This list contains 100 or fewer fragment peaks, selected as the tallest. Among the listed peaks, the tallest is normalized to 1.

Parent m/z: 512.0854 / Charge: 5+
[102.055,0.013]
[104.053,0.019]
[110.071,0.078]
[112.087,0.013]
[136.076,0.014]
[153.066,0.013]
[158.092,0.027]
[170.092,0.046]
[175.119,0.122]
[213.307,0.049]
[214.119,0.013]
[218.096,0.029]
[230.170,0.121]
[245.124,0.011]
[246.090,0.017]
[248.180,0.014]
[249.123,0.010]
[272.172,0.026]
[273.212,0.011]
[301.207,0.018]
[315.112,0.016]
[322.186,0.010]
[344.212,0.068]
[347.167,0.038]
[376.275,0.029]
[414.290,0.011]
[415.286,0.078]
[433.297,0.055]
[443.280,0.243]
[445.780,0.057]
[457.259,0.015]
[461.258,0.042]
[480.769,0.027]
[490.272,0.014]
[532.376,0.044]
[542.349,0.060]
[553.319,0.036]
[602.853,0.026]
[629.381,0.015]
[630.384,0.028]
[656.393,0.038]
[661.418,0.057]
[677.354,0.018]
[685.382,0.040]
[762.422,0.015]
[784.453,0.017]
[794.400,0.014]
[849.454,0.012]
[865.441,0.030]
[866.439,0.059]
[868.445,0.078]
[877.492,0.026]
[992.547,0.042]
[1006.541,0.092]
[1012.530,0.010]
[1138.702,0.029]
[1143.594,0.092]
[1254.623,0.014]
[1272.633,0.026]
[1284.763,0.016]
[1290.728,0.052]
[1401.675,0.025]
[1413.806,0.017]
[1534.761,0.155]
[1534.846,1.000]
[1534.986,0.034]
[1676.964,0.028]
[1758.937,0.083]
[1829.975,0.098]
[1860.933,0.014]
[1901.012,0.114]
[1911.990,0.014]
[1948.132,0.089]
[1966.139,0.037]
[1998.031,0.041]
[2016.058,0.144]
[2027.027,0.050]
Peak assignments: 443.280 -> b3 | 175.119 -> y1 | 230.170 -> intact tag | 1901.012 -> y12 | 1829.975 -> y11 | 1143.594 -> y7 | 1006.541 -> y6 | 1758.937 -> y10 | 110.071 -> immonium H | 415.286 -> a3 | 344.212 -> b2 | 542.349 -> b4 | 661.418 -> y3 | 532.376 -> y2 | 1998.031 -> y13-NH3 | 656.393 -> b5 | 1138.702 -> b8-NH3 | 158.092 -> y1-NH3 | 1272.633 -> y8 | 877.492 -> y5 | 1401.675 -> y9 | 1413.806 -> b10 | 1284.763 -> b9 | 629.381 -> internal AAK[+229.1629]E | 1254.623 -> y8-H2O | 112.087 -> immonium R-NH3 | 102.055 -> immonium E
Top candidate: [+229.1629]-GGVVNAAK[+229.1629]EEHETDEK[+229.1629]R
P(correct): 99%
Mods: a TMT 6/10/11-plex tag on the N-terminus, a TMT 6/10/11-plex tag on K8 and a TMT 6/10/11-plex tag on K16 | Molecular formula: C100[13C]12H185N28[15N]3O36 | Calculated monoisotopic mass: 2555.3912 Da | Intensity explained: 38% | From protein: U2 snRNP-associated SURP motif-containing protein (U2SURP, O15042) | Location: 138-154 | Protein's organism: Homo sapiens | Precursor neutral mass: 2555.391 Da

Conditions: The origin of the sample is Homo sapiens. Recorded for this sample: material: esophageal biopsy; multiplexed: Barrett's esophagus, paired adjacent normal and non-Barrett's control biopsies. Protein digestion was performed with trypsin. What were the spectra measured on? Q Exactive HF-X. Multiply charged fragments may be listed at their singly charged m/z, since the data were charge-deconvoluted.